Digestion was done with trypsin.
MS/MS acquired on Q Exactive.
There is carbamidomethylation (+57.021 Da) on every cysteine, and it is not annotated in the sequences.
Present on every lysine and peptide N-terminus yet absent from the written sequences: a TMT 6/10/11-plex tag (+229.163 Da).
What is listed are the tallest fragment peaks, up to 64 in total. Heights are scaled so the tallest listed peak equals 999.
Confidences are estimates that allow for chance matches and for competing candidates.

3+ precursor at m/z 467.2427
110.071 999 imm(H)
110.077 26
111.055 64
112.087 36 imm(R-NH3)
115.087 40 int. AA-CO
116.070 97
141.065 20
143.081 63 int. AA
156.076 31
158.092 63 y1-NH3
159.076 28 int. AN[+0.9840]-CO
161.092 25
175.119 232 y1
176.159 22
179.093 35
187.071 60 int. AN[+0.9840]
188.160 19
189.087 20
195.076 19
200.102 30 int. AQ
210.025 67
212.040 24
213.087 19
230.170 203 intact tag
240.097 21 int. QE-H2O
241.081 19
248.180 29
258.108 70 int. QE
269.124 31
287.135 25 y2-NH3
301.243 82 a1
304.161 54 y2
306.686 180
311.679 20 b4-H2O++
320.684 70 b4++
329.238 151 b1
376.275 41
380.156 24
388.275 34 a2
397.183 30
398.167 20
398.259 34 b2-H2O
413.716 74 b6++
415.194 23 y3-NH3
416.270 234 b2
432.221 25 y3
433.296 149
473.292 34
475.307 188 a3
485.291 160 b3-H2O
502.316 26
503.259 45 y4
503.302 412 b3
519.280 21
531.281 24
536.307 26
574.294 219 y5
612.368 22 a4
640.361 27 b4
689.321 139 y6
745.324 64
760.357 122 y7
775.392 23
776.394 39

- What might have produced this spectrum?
  VSSHAN[+0.9840]AAQER
Posterior probability: 99%
Runners-up: none

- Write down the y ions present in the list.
  y1, y2, y3, y4, y5, y6 and y7.

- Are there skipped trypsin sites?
  None present.

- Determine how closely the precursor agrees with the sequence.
  Compared with the calculated m/z (467.2424), the error amounts to +0.6 ppm.